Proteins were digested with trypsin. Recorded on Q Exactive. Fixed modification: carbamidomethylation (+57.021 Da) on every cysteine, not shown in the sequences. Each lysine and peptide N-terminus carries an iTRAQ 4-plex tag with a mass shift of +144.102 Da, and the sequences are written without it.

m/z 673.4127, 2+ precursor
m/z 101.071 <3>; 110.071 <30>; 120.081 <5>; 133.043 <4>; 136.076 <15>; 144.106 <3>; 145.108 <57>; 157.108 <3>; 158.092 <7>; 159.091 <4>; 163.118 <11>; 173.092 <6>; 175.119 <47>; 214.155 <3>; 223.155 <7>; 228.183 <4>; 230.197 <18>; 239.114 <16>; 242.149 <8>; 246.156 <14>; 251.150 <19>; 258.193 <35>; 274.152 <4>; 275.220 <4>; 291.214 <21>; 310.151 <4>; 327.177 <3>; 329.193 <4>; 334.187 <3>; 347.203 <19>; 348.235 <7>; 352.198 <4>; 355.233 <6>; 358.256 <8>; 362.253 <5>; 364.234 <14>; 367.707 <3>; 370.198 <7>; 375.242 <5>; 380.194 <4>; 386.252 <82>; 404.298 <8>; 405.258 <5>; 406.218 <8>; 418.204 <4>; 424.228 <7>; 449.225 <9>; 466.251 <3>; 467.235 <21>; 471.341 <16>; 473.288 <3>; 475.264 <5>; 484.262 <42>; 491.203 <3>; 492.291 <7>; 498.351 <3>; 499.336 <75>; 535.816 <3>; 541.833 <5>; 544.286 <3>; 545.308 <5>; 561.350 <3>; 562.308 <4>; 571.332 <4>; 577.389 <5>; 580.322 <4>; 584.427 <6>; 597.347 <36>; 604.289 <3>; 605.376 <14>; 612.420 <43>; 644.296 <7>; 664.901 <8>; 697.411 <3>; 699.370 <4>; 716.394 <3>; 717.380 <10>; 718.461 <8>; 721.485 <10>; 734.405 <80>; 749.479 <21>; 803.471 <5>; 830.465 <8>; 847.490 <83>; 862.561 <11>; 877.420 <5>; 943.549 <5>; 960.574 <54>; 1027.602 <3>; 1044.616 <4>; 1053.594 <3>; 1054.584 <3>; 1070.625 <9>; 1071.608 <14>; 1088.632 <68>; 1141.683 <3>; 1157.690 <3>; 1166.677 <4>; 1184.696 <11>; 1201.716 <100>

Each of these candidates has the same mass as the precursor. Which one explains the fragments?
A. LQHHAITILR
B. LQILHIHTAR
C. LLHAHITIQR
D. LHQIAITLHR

LQILHIHTAR, choice B.

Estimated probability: 0.99
Marked peaks: imm. Q 101.071, imm. H 110.071, intact tag 145.108, y1-18 157.108, y1-17 158.092, internal TA 173.092, y1 175.119, internal QI-28 214.155, internal LH-28 223.155, a1 230.197, internal HT 239.114, internal QI 242.149, y2 246.156, internal LH 251.150, b1 258.193, internal HTA 310.151, y3-18 329.193, internal IHT-18 334.187, y3 347.203, internal IHT 352.198, internal QIL 355.233, a2 358.256, internal ILH 364.234, y6(2+) 367.707, b5(2+) 375.242, b2 386.252, y4-18 466.251, y4-17 467.235, a3 471.341, y4 484.262, internal QILH 492.291, b3 499.336, y9-18(2+) 535.816, b8-18(2+) 541.833, y5-17 580.322, a4 584.427, y5 597.347, b4 612.420, parent-17(2+) 664.901, y6-18 716.394, y6-17 717.380, a5 721.485, y6 734.405, b5 749.479, y7-17 830.465, y7 847.490, b6 862.561, y8-17 943.549, y8 960.574, y9-18 1070.625, y9-17 1071.608, y9 1088.632